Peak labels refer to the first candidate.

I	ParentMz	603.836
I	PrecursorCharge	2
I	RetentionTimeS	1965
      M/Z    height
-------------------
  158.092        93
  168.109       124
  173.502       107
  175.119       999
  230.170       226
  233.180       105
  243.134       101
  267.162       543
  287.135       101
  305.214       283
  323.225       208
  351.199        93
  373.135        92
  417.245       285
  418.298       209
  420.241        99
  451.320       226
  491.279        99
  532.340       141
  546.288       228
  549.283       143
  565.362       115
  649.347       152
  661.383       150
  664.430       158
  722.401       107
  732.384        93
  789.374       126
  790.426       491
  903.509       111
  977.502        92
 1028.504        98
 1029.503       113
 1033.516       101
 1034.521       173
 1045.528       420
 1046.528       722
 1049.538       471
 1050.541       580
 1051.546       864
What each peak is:
- y1, 175.119
- b4, 790.426
- y3, 417.245
- intact tag, 305.214
- y4, 546.288
- b1, 418.298
- b3, 661.383
- b2, 532.340
- y6, 789.374
- b5, 903.509
- y2-NH3, 287.135
- y1-NH3, 158.092
- int NEE, 373.135
Plausible peptides: {"[TMTpro]-INEEIER": "55%", "[TMTpro]-LNEELER": "40%"}
Neutral mass: 1205.657 Da

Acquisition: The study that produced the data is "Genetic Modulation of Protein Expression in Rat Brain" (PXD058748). Material from Rattus norvegicus was analysed. Sample details: material: whole brain. Proteins were digested with trypsin. These are HCD spectra acquired on Orbitrap Fusion.